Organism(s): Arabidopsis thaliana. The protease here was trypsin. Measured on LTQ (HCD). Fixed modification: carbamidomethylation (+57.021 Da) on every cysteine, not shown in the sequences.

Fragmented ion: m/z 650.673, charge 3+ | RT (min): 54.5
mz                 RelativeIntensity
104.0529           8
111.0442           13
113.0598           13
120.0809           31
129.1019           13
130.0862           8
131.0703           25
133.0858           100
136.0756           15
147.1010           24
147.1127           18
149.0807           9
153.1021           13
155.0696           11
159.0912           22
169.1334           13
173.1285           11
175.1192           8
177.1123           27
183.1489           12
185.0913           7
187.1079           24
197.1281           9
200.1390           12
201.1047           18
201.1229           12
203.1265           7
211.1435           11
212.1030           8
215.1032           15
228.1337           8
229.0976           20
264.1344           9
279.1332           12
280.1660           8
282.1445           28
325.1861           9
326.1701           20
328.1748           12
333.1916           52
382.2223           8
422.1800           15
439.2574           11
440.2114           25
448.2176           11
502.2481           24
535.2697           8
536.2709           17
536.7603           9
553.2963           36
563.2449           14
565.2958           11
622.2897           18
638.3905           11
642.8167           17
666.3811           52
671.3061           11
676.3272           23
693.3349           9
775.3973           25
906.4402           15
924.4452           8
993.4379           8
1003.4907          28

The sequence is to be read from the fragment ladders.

Precursor neutral mass is 1948.997 Da (m/z 650.673, charge state 3+).

y series, C-terminal end first, starting from the mass of water plus a proton (19.018):
y1 147.1127: +128.0949 = K
y2 333.1916: +186.0789 = W
y3 448.2176: +115.0260 = D
y4 563.2449: +115.0273 = D
y5 676.3272: +113.0823 = L/I
y6 775.3973: +99.0701 = V
y7 906.4402: +131.0429 = M
y8 1003.4907: +97.0505 = P
Subtracting the last y ion from MH+: 946.51 = a gap, left open

The b series goes from the N-terminus, and its starting value is a proton (1.007):
b2 212.1030: +211.0957 = tentatively N + P, order unknown
b3 325.1861: +113.0831 = L/I
b4 440.2114: +115.0253 = D
b5 553.2963: +113.0849 = L/I
b6 666.3811: +113.0848 = L/I

From b 666.3811, y 1003.4907 and the neutral mass: 281.14 = a gap, left open

Sequence with mass gaps: (211.0957 Da)LDLL(281.14 Da)PMVLDDWK. L stands for leucine or isoleucine, which have the same mass.

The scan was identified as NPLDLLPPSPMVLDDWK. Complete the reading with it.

NP accounts for the 211.0957 gap (calc. 211.096).
PPS accounts for the 281.14 gap (calc. 281.138).
The whole peptide comes to 1948.997 Da, against 1948.997 measured.

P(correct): 99%
Fragment assignments:
ion	m/z
y1	147.1127
y2	333.1916
y3	448.2176
y4	563.2449
y5	676.3272
y6	775.3973
y7	906.4402
y8	1003.4907
y8^2+	502.2481
y11^2+	642.8167
b2	212.1030
b3	325.1861
b4	440.2114
b5	553.2963
b6	666.3811
y1-H2O	129.1019
y1-NH3	130.0862
y9-H2O^2+	536.7603
b5-NH3	536.2709
a6	638.3905
int PPS-H2O	264.1344
int PPS	282.1445
int PLD	326.1701
int PLDL	439.2574
int PMVLDD	671.3061
immonium M	104.0529
immonium W	159.0912